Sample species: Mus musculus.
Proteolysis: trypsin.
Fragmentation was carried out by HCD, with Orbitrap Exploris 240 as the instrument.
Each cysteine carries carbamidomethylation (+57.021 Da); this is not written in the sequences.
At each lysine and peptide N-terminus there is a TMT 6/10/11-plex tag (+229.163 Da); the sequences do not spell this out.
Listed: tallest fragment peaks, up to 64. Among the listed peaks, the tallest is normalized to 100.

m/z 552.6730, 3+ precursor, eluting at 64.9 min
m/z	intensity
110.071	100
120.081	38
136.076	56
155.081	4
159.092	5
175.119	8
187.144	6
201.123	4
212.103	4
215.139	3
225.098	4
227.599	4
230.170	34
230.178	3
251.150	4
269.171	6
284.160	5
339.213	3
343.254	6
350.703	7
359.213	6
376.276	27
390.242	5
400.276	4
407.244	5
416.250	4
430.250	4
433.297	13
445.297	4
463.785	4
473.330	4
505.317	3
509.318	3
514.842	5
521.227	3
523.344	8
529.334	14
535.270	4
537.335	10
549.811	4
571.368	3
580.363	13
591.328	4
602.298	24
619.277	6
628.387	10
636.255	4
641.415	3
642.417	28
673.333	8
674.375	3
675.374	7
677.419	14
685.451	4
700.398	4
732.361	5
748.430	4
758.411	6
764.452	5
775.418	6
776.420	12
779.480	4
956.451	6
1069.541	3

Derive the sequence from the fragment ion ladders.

Converting the precursor at m/z 552.6730 (3+) to neutral mass gives 1654.997 Da.

From a start of water plus a proton (19.018), the y ions read from the C-terminal end:
y1 376.276: +357.258 = K(+229.16)
y2 523.344: +147.068 = F
y3 580.363: +57.019 = G
y4 677.419: +97.056 = P
y5 764.452: +87.033 = S
What is left from the last y ion to MH+: 891.55 = an unassigned stretch

b series, N-terminal end first, starting from the mass of a proton (1.007):
b1 416.250: +415.243 = W with the terminal +229.16
b2 529.334: +113.084 = L/I
b3 642.417: +113.083 = L/I
b4 779.480: +137.063 = H

Joining the ladders at b 779.480 and y 764.452: 113.08 = L/I

Record: peptide WLIHLSPGFK, matched; mass 1654.996 Da, calculated. Note that the steps do not separate L from I.

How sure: 0.99
Fragment ions:
110.07: immonium H
120.08: immonium F
155.08: int PG
159.09: immonium W
201.12: int LS
230.17: tag ion
251.15: int IH
339.21: y_4^2+
376.28: y_1
390.24: b_4^2+
416.25: b_1
523.34: y_2
529.33: b_2
580.36: y_3
642.42: b_3
677.42: y_4
764.45: y_5
779.48: b_4